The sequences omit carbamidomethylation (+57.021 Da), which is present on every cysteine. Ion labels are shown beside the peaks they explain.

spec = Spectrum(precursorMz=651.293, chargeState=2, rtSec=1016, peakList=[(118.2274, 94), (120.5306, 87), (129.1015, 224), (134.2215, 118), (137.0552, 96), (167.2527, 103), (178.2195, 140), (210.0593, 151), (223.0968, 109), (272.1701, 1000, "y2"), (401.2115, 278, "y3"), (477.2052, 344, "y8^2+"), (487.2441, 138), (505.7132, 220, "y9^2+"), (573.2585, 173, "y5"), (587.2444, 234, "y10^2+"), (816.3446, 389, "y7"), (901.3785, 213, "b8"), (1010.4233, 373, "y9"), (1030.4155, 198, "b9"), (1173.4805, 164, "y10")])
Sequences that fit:
- KYGHNEGDEPR	near certain
Modified residues: none | Matched intensity: 74%

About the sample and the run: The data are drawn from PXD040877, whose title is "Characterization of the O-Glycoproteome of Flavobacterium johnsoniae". The origin of the sample is Flavobacterium johnsoniae UW101. The sample: strain: UW101; material: soluble fraction; extract: SDS-PAGE gel bands, trypsin digest. Cleavage enzyme: trypsin. Spectrometer: Orbitrap Fusion Lumos.